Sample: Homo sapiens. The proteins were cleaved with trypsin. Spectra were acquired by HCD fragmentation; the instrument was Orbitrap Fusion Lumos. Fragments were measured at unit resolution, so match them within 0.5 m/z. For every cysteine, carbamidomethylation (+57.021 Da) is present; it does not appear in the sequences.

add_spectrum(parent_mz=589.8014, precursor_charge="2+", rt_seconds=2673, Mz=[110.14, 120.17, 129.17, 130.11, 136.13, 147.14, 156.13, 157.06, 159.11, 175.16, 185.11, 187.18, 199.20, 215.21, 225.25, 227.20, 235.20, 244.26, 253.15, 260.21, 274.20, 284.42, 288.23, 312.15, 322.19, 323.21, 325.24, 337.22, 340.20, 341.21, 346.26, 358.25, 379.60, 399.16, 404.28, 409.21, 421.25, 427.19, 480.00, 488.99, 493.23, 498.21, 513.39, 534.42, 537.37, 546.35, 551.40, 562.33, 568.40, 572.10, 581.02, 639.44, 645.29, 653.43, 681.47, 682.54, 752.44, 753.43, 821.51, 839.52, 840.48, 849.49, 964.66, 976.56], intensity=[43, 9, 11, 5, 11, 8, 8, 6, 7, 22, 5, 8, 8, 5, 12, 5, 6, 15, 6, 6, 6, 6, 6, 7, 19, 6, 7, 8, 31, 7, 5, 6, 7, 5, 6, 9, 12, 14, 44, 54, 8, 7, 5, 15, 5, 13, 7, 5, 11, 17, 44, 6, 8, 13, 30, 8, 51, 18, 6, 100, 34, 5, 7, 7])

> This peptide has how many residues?
Its length is 10 residues.

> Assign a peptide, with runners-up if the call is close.
SDHSAFLFVR
Assignment confidence: 99%
Other candidates: -

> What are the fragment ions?
- 839.52: y7
- 488.99: y8++
- 752.44: y6
- 480.00: y8-H2O++
- 581.02: precursor-H2O++
- 110.14: imm. H
- 840.48: y7 iso1
- 340.20: b3
- 681.47: y5
- 175.16: y1
- 322.19: b3-H2O
- 753.43: y6 iso1
- 534.42: y4
- 427.19: b4
- 546.35: y9++
- 421.25: y3
- 409.21: b4-H2O
- 120.17: imm. F
- 645.29: b6
- 682.54: y5 iso1
- 498.21: b5
- 312.15: a3
- 404.28: y3-NH3
- 821.51: y7-H2O
- 274.20: y2
- 399.16: a4
- 185.11: b2-H2O

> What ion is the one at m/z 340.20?
m/z 340.20 is b3: the first 3 residues (SDH), charge 1+.

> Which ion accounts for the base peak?
What appears at m/z 839.52 is y7, namely the last 7 residues (SAFLFVR), charge 1+.

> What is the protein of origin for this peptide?
Myomesin-2 (MYOM2, P54296), residues 364 to 373.

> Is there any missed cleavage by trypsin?
No site was missed.